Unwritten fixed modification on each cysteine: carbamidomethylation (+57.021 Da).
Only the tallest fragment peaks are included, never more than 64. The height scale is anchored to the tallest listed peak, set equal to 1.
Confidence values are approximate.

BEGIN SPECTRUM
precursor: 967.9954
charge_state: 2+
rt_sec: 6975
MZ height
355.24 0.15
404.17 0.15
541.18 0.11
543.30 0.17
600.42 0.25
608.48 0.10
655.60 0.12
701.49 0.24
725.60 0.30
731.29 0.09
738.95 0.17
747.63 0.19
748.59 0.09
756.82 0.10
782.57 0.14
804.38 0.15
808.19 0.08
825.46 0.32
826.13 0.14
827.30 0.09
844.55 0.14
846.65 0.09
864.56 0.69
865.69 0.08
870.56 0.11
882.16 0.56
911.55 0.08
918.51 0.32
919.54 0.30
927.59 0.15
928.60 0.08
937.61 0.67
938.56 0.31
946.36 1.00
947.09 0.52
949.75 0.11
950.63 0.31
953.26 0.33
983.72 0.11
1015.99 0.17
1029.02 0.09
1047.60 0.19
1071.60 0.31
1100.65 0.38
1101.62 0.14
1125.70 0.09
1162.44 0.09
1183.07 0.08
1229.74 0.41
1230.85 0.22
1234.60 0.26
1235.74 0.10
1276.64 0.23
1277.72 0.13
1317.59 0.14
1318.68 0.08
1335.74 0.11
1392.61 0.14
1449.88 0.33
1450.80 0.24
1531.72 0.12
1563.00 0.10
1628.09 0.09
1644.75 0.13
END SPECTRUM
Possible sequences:
* (+43.01)-EISLGYEHVYTPVLGSK, 80%
Assignments:
355.24  b3-18
543.30  b5
600.42  y6
701.49  y7
725.60  y13^2
825.46  y15^2
864.56  y8
865.69  y8 iso1
882.16  y16^2
1071.60  b9
1100.65  y10
1101.62  y10 iso1
1229.74  y11
1230.85  y11 iso1
1234.60  b10
1235.74  b10 iso1
1317.59  b11-18
1318.68  b11-18 iso1
1335.74  b11
1449.88  y13
1450.80  y13 iso1
1531.72  b13
1563.00  y14
1644.75  b14

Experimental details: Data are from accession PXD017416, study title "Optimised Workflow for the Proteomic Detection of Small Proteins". The sample was prepared from Bacillus subtilis subsp. subtilis str. 168. Experimental condition: strain: 168 trp+; material: cells; extract: Lys-C digest; method: LTQ Orbitrap Elite, CID. The spectra were recorded with CID fragmentation. Expect fragment mass errors of up to 0.5 m/z.